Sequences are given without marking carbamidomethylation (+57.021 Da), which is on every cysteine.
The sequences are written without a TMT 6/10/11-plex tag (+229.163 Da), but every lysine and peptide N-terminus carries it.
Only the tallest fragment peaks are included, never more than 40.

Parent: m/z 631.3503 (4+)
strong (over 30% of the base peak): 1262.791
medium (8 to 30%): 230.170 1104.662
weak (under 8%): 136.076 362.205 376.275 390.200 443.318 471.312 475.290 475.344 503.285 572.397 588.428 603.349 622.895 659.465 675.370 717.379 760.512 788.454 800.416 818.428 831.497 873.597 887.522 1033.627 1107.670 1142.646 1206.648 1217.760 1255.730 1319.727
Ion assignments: 376.275: y1 +K, 475.344: y2 +V, 572.397: y3 +P, 831.497: b3 +EKD, 1206.648: b6 +IM(+15.99)D, 1319.727: b7 +L, 1142.646: b6-CH4SO, 1255.730: b7-CH4SO, 136.076: immonium Y, 230.170: cleaved tag
Top hit: EKDIM(+15.99)DLYNQPEPVK 0.90
Mods: oxidation on M5
Theoretical neutral mass: 2521.3707 Da
Error: +0.6 ppm
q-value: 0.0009
Organism: Homo sapiens
Neutral mass: 2521.372 Da
Stretches of unproven order: E1-D3, I4-D6, Y8-E12

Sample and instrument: Sample: Homo sapiens. enzyme=trypsin. The spectra were recorded on Q Exactive HF-X. These are deconvoluted peaks, so an ion of higher charge, the precursor included, can appear at its 1+ m/z.